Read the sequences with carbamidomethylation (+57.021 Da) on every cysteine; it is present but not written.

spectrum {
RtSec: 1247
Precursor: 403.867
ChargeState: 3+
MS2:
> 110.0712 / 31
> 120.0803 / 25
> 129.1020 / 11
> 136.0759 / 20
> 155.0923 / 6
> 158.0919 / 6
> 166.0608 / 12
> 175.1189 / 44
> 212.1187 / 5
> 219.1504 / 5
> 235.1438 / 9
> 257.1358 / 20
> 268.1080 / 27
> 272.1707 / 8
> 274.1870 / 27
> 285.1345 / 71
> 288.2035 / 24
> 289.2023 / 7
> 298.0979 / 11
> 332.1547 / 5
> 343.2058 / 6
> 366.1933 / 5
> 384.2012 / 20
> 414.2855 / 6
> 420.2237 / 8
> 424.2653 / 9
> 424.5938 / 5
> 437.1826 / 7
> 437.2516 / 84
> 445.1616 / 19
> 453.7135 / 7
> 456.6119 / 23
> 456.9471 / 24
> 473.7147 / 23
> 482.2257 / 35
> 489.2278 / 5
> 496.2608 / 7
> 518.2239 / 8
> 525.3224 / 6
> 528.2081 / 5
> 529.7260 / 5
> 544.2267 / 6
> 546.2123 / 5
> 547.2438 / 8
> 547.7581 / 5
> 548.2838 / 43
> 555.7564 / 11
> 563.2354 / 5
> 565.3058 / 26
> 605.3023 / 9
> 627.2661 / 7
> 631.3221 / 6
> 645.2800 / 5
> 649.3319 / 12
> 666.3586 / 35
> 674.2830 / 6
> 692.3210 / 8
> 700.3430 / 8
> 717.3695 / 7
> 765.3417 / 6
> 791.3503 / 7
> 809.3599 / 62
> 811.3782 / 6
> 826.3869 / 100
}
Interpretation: VFHCTQYVR
Confidence: 0.99
Theoretical neutral mass: 1208.5761 Da | Explained intensity: 70% | Bond coverage: 8 of 8
Fragment ions:
y1: 175.1189
y2: 274.1870
y3: 437.2516
y4: 565.3058
y5: 666.3586
y6: 826.3869
y7++: 482.2257
y8++: 555.7564
b3: 384.2012
b4: 544.2267
b5: 645.2800
y1-NH3: 158.0919
y3-NH3: 420.2237
y4-NH3: 548.2838
y5-NH3: 649.3319
y6-NH3: 809.3599
y7-NH3++: 473.7147
y8-NH3++: 547.2438
b3-H2O: 366.1933
b5-H2O: 627.2661
a2: 219.1504
internal FH: 285.1345
internal HC: 298.0979
internal FHC: 445.1616
internal FHCT: 546.2123
immonium H: 110.0712
immonium F: 120.0803
immonium Y: 136.0759

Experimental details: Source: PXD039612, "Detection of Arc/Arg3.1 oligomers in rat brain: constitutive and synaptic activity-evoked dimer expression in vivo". Sample origin: Rattus norvegicus. The peptides come from proteins digested with trypsin. Note that the data were acquired on Orbitrap Exploris 480 with HCD fragmentation.